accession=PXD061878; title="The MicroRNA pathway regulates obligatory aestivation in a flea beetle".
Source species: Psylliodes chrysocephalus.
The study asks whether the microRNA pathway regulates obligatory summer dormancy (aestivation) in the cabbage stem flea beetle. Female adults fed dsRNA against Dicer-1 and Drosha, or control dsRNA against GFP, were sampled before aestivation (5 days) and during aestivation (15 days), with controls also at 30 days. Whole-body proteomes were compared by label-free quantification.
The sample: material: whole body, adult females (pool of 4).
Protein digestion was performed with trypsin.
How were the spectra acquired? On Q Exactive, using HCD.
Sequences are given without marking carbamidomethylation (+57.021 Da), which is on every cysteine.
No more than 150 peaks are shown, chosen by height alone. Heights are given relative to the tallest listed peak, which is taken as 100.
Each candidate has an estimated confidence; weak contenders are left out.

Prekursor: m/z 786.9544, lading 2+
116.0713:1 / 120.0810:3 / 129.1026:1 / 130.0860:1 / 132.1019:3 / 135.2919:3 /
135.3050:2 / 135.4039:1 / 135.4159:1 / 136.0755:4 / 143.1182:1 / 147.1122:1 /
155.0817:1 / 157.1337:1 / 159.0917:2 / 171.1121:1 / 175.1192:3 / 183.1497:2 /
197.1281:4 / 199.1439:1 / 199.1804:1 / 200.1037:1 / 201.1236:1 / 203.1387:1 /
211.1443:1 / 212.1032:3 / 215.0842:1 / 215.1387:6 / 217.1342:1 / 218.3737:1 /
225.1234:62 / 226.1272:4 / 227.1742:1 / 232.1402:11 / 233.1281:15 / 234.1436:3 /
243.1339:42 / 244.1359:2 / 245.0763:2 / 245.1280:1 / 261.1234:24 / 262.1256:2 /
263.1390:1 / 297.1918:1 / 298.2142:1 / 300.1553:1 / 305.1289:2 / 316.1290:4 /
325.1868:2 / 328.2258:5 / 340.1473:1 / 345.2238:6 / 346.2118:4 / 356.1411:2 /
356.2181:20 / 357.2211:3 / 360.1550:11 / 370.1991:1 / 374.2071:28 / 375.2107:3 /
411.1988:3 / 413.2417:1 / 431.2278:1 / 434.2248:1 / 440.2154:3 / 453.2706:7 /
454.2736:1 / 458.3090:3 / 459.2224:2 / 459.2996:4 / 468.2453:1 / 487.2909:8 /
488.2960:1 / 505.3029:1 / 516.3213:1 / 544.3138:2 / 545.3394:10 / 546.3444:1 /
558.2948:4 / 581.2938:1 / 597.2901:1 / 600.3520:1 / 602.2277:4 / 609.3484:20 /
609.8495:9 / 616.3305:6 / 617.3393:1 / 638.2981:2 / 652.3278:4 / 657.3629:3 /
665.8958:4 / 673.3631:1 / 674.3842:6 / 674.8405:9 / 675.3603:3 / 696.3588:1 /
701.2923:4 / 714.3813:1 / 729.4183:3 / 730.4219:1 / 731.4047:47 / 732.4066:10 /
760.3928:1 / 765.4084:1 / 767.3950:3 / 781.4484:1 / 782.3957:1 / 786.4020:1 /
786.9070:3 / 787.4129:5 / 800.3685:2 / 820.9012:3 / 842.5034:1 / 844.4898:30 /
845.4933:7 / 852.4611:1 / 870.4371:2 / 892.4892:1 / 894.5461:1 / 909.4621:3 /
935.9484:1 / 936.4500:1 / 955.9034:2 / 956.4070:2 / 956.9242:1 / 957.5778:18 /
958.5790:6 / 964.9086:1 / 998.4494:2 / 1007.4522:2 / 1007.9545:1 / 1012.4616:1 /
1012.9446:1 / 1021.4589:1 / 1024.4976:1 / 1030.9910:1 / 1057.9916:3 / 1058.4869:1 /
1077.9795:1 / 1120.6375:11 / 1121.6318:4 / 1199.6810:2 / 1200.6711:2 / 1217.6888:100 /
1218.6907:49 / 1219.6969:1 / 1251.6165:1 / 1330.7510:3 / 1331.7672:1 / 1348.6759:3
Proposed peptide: (ac)-SILPYLLGESLLGR [confident, 99%]
Elemental formula: C73H121N17O21; Monoisotopic mass: 1571.8923 Da; Error: +1.2 ppm; Explained intensity: 78%; Bond coverage: 12 of 13; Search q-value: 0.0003; Source protein: SHSP domain-containing protein (PSYICH_LOCUS5538, A0A9P0CQM6); Species: Psylliodes chrysocephalus; Observed mass: 1571.894 Da; Residues whose order the peaks leave open: S1-I2
Peak labels: y11 1217.6888 | b2-H2O 225.1234 | y11 iso1 1218.6907 | y7 731.4047 | b2 243.1339 | y8 844.4898 | LPY internal 374.2071 | PY internal 261.1234 | b3 356.2181 | y11++ 609.3484 | y9 957.5778 | PY-CO internal 233.1281 | y10 1120.6375 | y2 232.1402 | y7 iso1 732.4066 | y5 545.3394 | y11++ iso1 609.8495 | ILPY internal 487.2909 | y8 iso1 845.4933 | b4 453.2706 | y6 674.3842 | y9 iso1 958.5790 | a2 215.1387 | y3 345.2238 | b5 616.3305 | a3 328.2258 | y10 iso1 1121.6318 | b2-H2O iso1 226.1272 | y12++ 665.8958 | immonium Y 136.0755 | y4 458.3090 | y1 175.1192 | b6 729.4183 | LPY internal iso1 375.2107 | y6-NH3 657.3629 | b3 iso1 357.2211 | b2 iso1 244.1359 | PY internal iso1 262.1256 | y11-H2O 1199.6810 | LP-CO internal 183.1497 | PYLLG internal 544.3138 | y11 iso2 1219.6969 | SL internal 201.1236 | IL internal 227.1742 | b5 iso1 617.3393 | LP internal 211.1443 | b7 842.5034 | b6 iso1 730.4219 | b4 iso1 454.2736 | IL-CO internal 199.1804 | y5 iso1 546.3444 | ILPY internal iso1 488.2960 | LG-CO internal 143.1182 | y7-NH3 714.3813 | LLGE internal 413.2417 | LGE internal 300.1553 | LG internal 171.1121